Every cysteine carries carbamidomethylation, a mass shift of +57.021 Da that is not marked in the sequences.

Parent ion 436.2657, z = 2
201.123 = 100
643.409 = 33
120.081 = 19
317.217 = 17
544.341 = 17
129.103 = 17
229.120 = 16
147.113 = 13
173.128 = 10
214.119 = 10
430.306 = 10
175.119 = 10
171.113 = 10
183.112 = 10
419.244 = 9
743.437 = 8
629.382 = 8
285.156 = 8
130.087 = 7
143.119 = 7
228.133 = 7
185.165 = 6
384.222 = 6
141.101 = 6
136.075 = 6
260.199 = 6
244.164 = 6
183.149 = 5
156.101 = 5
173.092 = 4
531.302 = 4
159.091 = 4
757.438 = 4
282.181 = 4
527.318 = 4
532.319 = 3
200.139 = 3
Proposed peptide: DLVNIGLK - near certain
Mods: none; Molecular formula: C39H70N10O12; Theoretical neutral mass: 870.5175 Da; Explained intensity: 69%; Cleavages seen: 6 of 7; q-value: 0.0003; From protein: Transmembrane protein 43 (Tmem43, Q5XIP9); Residues: 342-349; Protein's organism: Rattus norvegicus
Ions assigned:
147.11  y1
260.20  y2
317.22  y3
430.31  y4
544.34  y5
643.41  y6
229.12  b2
129.10  y1-H2O
130.09  y1-NH3
527.32  y5-NH3
201.12  a2
143.12  int(IG-CO)
171.11  int(IG)
200.14  int(NI-CO)
214.12  int(VN)
228.13  int(NI)
285.16  int(NIG)
384.22  int(VNIG)

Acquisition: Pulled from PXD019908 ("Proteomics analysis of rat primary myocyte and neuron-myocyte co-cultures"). Species of origin: Rattus norvegicus. The sample: material: neonatal cardiomyocyte and sympathetic neuron co-culture cells; treatment: co-culture with sympathetic stellate neurons. Proteins were cut into peptides with trypsin. The spectra were recorded on Q Exactive.